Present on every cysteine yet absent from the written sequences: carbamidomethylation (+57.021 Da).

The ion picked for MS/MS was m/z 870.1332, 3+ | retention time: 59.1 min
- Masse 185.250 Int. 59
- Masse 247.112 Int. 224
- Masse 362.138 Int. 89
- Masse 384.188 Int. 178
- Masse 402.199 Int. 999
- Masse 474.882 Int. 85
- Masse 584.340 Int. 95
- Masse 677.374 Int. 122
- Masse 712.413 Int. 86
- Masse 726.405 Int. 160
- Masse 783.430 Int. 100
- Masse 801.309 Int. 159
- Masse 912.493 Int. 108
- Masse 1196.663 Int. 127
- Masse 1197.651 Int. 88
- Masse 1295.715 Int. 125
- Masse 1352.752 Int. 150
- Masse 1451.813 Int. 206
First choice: SLGGVGLIELGEAVGVVAAQSIGEPGTQ [60%]
Matched peaks:
402.199 y4
1451.813 b16
384.188 y4-H2O
1352.752 b15
1196.663 b13
1295.715 b14
584.340 b7

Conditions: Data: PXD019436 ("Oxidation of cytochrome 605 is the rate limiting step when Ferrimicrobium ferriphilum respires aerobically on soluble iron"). The sample was taken from Ferrimicrobium acidiphilum DSM 19497. The sample: strain: DSM 19497; material: cells. The proteins had been digested by trypsin. The spectra come from Orbitrap Fusion, and fragmentation was by HCD.